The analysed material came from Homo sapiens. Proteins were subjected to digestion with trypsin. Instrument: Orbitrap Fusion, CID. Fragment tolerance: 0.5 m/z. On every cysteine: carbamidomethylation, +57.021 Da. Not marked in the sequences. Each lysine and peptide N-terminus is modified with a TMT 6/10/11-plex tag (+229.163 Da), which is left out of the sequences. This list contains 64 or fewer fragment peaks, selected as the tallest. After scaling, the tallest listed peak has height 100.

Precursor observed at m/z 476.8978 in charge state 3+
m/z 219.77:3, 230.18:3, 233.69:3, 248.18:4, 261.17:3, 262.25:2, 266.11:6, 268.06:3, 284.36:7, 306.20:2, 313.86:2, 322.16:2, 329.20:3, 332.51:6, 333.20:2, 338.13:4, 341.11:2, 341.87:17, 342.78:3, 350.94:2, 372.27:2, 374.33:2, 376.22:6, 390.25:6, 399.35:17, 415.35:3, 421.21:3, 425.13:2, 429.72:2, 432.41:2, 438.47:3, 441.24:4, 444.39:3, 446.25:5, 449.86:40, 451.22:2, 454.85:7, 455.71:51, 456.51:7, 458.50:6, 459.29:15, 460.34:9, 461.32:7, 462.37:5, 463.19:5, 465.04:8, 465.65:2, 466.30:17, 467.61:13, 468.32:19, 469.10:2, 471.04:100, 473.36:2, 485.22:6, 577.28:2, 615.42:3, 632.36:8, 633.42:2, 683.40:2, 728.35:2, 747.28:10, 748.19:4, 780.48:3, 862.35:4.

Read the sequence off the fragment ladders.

With m/z 476.8978 and charge 3+, the precursor has a neutral mass of 1427.672 Da.

y-ion series, C-terminus onward, starting at 19.018 (water plus a proton):
y2 322.16: +303.14 = maybe F + R, or M(+15.99) + R; order not shown
y3 485.22: +163.06 = Y
y4 632.36: +147.14 = F
y5 747.28: +114.92 = D
y6 862.35: +115.07 = D
MH+ minus the last y ion: 566.33 = a stretch that the mass alone does not identify

From the N-terminus, the b series, with one proton (1.007) as its origin:
b1 329.20: +328.19 = V with the terminal +229.16
b2 466.30: +137.10 = H

Between the cleavages of b 466.30 and y 862.35, by the precursor mass: 101.04 = T

Result: VHTDDFY<303.14>, incomplete where a mass is shown.

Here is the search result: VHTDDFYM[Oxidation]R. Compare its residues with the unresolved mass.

303.14: M[Oxidation]R, 303.137 by calculation
The peptide's calculated mass is 1427.671 Da.

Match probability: 0.99
Fragment annotation:
y2	322.16
y3	485.22
y4	632.36
y5	747.28
y5^2+	374.33
y6	862.35
b1	329.20
b2	466.30
b4^2+	341.87
b5^2+	399.35
y3-NH3	468.32
precursor-H2O^3+	471.04
y4 isotope	633.42
y5 isotope	748.19